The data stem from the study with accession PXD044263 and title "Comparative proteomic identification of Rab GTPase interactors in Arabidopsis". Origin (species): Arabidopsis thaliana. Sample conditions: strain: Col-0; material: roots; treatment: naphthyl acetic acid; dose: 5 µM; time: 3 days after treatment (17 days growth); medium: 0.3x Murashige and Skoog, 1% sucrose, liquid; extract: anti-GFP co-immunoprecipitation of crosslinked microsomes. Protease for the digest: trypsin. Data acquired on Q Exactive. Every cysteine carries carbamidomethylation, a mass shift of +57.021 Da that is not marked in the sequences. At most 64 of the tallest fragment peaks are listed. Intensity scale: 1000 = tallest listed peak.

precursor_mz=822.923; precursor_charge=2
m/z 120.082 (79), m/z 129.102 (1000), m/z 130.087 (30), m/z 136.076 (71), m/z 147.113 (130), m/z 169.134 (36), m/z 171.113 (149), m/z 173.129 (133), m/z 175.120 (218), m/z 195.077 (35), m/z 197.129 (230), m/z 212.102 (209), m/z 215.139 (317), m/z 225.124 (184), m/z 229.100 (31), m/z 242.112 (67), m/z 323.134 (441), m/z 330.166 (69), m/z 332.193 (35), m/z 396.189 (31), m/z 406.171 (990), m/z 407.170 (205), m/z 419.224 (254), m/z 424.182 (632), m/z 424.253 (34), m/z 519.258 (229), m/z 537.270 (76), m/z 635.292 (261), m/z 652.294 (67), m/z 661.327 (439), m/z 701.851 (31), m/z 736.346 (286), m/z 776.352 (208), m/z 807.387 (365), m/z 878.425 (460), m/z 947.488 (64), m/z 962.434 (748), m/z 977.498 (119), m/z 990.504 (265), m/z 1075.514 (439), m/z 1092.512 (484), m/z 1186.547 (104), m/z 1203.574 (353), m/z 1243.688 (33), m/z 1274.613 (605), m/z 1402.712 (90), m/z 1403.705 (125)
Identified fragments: 175.120 y1 +R | 661.327 y6 | 776.352 y7 +D | 962.434 y8 +W | 1075.514 y9 +I | 1203.574 y10 +Q | 1274.613 y11 +A | 1402.712 y12 +K | 701.851 y12^2+ | 1186.547 y10-NH3 | 225.124 b2-H2O | 424.253 b4-H2O | 215.139 a2 | 1403.705 y12 isotope
Candidates, best first:
  EIKAQIWDTAGQER: high, 99%
Calculated monoisotopic mass: 1643.8267 Da | Backbone bonds with an ion: 8 of 13 | Neutral mass: 1643.831 Da